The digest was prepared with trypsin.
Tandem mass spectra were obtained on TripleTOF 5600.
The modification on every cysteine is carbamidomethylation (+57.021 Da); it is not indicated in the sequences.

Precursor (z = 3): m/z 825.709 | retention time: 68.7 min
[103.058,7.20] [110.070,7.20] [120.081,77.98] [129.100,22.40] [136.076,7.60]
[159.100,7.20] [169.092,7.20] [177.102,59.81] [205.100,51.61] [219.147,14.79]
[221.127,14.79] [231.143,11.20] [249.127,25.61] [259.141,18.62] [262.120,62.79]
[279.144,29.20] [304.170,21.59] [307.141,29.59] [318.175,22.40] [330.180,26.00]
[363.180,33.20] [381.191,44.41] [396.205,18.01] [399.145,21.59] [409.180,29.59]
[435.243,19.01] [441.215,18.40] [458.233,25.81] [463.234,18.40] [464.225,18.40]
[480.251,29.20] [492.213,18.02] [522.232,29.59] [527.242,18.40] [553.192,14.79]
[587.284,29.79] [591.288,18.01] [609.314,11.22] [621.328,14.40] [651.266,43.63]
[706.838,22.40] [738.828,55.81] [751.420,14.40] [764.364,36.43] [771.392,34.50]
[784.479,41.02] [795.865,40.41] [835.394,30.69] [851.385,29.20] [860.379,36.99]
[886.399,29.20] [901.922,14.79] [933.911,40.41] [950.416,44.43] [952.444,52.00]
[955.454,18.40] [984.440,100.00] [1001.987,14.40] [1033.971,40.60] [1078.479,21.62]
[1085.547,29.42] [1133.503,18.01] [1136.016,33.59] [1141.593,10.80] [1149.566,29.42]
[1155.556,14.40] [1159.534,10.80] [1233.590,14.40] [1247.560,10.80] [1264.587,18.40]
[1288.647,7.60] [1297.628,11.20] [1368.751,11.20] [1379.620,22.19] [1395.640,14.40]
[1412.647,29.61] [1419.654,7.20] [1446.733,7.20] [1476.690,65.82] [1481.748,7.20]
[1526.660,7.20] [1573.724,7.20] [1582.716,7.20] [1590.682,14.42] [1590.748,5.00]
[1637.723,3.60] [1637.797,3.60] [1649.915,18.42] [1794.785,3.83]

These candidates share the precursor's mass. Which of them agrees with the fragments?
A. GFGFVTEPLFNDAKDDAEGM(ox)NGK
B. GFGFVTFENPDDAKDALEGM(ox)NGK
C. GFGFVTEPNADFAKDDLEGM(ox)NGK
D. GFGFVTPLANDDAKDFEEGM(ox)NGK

Best fit: B

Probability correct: 0.99
Explained peaks: [(318.175, "y3"), (522.232, "y5"), (651.266, "y6"), (764.364, "y7"), (835.394, "y8"), (950.416, "y9"), (1149.566, "y11"), (1264.587, "y12"), (1379.620, "y13"), (1476.690, "y14"), (738.828, "y14++"), (1590.682, "y15"), (795.865, "y15++"), (860.379, "y16++"), (933.911, "y17++"), (984.440, "y18++"), (1033.971, "y19++"), (1136.016, "y21++"), (205.100, "b2"), (262.120, "b3"), (409.180, "b4"), (609.314, "b6"), (458.233, "y5-CH4SO"), (1247.560, "y12-NH3"), (706.838, "y14-CH4SO++"), (851.385, "y16-H2O++"), (952.444, "y18-CH4SO++"), (591.288, "b6-H2O"), (1078.479, "b10-H2O"), (177.102, "a2"), (381.191, "a4"), (492.213, "int(TFEN)"), (120.081, "imm F")]